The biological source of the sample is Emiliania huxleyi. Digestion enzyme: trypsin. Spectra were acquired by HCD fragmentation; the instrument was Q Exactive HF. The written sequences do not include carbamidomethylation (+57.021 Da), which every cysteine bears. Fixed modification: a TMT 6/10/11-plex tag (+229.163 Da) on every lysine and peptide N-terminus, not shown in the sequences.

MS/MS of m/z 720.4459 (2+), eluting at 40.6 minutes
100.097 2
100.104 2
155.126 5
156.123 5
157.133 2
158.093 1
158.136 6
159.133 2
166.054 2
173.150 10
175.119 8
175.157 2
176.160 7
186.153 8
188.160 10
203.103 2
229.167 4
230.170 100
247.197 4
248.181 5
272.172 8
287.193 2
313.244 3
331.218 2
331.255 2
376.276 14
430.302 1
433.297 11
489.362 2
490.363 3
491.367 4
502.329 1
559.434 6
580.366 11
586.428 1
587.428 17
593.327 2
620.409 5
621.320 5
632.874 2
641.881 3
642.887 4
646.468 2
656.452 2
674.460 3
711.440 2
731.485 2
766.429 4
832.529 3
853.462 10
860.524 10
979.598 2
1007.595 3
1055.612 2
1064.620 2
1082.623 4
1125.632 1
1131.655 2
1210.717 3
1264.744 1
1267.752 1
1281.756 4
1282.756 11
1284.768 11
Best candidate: KSGEFGK
ID confidence: firm, 99%
Modified residues: only the fixed ones
Precursor neutral mass: 1438.877 Da
Specificity: one end was not made by the enzyme
Stretches of unproven order: none
Identified fragments: 376.276 = y1, 433.297 = y2, 580.366 = y3, 766.429 = y5, 853.462 = y6, 587.428 = b1, 674.460 = b2, 731.485 = b3, 860.524 = b4, 1007.595 = b5, 1064.620 = b6, 656.452 = b2-H2O, 559.434 = a1, 646.468 = a2, 832.529 = a4, 979.598 = a5, 711.440 = prec-H2O 2+, 230.170 = whole tag